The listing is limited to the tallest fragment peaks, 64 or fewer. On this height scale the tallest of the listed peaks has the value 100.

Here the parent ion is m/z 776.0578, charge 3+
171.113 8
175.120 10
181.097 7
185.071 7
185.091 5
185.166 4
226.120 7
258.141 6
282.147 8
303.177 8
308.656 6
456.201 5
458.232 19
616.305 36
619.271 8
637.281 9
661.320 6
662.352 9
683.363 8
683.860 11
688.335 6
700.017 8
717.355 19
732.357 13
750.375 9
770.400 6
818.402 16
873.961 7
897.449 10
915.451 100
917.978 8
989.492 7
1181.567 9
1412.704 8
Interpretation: ETDKYIKEFGSLPTTPSEQR
Confidence in the match: 0.90
Competing matches: none
PTMs: none
Elemental formula: C102H160N26O36
Matched intensity: 70%
Backbone bonds with an ion: 8 of 19
Protein: Syntaxin-7 (Stx7, O70439)
Protein's organism: Mus musculus
Neutral mass: 2325.152 Da
Ion assignments: 175.120 y1 | 303.177 y2 | 616.305 y5 | 308.656 y5^2 | 717.355 y6 | 818.402 y7 | 915.451 y8 | 458.232 y8^2 | 637.281 b5 | 750.375 b6 | 897.449 y8-18 | 917.978 y16-18^2 | 456.201 b4-18 | 619.271 b5-18 | 732.357 b6-18 | 989.492 b8-18 | 185.091 int. PS

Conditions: Source species: Mus musculus. Protease: trypsin. Which instrument and fragmentation? Orbitrap Exploris 480 and HCD.